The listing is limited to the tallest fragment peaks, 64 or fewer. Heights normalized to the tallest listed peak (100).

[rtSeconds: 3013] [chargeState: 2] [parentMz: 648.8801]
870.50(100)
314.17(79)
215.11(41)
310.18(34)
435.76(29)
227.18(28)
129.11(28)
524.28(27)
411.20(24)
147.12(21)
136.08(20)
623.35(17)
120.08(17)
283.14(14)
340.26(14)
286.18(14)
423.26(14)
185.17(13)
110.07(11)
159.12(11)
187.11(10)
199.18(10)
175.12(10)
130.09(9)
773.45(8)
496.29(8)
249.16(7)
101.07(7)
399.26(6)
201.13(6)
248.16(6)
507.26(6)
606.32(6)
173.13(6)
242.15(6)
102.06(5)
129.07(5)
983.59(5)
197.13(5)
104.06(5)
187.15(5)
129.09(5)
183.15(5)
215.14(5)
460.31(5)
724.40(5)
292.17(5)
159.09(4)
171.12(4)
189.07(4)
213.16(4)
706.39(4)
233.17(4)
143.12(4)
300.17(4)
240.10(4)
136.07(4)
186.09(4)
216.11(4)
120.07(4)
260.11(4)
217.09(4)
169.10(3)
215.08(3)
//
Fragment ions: 248.16 y2 | 283.14 PGQ internal | 286.18 a3 | 314.17 b3 | 411.20 PGQQ internal | 435.76 y8²⁺ | 460.31 y4 | 524.28 PGQQI internal | 623.35 PGQQIV internal | 773.45 y7 | 870.50 y8 | 983.59 y9
Proposed peptide: VDVIPGQQIVTK (very strong)
Modified residues: none | Chemical formula: C58H101N15O18 | Calculated monoisotopic mass: 1295.7449 Da | Mass error: +0.6 ppm | Explained intensity: 41% | Bonds covered: 5 of 11 | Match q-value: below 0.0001 | Measured neutral mass: 1295.746 Da

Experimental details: The sample originates from Drosophila melanogaster. Peptides were generated by digestion with trypsin. The instrument in this experiment was Q Exactive; ions were fragmented by HCD.